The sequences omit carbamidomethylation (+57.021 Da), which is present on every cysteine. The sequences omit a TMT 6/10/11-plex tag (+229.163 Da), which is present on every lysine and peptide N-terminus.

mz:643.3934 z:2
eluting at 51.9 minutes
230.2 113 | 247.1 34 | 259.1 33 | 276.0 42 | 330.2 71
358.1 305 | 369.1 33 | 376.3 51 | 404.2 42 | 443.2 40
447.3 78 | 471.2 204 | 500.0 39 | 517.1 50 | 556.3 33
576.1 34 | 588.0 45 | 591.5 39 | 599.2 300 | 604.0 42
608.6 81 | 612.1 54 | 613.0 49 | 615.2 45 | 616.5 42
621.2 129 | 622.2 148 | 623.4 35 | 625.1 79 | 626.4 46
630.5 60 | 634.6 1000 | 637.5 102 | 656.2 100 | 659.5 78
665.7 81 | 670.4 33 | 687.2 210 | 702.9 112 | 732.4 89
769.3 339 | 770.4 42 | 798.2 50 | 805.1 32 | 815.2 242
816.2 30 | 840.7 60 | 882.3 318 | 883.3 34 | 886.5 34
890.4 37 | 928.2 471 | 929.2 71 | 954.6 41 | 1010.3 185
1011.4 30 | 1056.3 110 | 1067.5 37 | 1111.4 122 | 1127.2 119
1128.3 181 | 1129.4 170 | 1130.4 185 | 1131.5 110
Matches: {"QLQGLLQTR": 0.99}
PTMs: only the fixed ones
Precursor mass error: +0.4 ppm
Explained intensity: 60%
Bonds covered: 8 of 8
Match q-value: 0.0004
Protein: Multiple inositol polyphosphate phosphatase 1 (Minpp1, Q9Z2L6)
Order not shown by the fragments: none
Fragment annotation:
y2+: 276.0
b1+: 358.1
y3+: 404.2
a2+: 443.2
b2+: 471.2
y4-NH3+: 500.0
y4+: 517.1
b3+: 599.2
y5-H2O+: 612.1
prec-H2O++: 634.6
b4+: 656.2
y6+: 687.2
b5+: 769.3
b5+ isotope: 770.4
y7-NH3+: 798.2
y7+: 815.2
y7+ isotope: 816.2
b6+: 882.3
b6+ isotope: 883.3
y8+: 928.2
y8+ isotope: 929.2
b7+: 1010.3
b7+ isotope: 1011.4
b8+: 1111.4

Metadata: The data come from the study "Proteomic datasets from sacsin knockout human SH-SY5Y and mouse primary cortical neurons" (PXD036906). The sample was obtained from Mus musculus. Enzyme used for proteolysis: trypsin. The technique used to fragment the peptides was CID. Low-resolution MS/MS; allow 0.5 m/z on fragment masses.